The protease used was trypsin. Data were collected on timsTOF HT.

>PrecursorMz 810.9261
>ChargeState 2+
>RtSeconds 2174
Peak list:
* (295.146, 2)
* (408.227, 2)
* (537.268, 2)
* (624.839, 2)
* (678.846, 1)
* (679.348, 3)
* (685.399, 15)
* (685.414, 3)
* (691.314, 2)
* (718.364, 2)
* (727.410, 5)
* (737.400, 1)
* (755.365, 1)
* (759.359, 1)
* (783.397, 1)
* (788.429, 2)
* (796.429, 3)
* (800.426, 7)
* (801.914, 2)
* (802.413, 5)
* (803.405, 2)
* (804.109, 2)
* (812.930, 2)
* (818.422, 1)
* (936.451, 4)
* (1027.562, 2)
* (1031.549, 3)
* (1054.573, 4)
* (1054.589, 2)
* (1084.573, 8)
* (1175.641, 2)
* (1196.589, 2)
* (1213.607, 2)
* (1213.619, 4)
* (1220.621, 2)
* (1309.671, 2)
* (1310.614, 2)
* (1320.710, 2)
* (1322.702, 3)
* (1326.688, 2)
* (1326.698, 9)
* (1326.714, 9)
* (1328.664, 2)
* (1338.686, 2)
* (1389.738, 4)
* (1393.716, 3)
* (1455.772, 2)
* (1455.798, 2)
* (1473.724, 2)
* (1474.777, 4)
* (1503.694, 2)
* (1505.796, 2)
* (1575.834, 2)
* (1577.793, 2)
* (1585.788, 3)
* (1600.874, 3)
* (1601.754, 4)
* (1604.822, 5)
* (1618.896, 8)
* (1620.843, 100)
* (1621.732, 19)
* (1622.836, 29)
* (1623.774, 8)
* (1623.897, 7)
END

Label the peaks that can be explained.
685.399 [y6], 800.426 [y7], 1027.562 [y9], 1084.573 [y10], 1213.619 [y11], 1326.698 [y12], 737.400 [y13^2], 295.146 [b2], 408.227 [b3], 537.268 [b4], 936.451 [b8], 783.397 [y7-NH3], 1196.589 [y11-NH3], 1309.671 [y12-NH3], 1455.772 [y13-H2O], 691.314 [b6-NH3], 803.405 [b7-H2O], 1328.664 [b12-H2O], 801.914 [p-H2O^2], 802.413 [p-NH3^2], 1620.843 [p]

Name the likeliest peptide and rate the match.
FFLEGNIDPNKAQK
Posterior probability: 99%

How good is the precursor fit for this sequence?
The calculated m/z comes out at 810.9227, for an error of +4.2 ppm.

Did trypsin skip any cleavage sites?
1, after K11.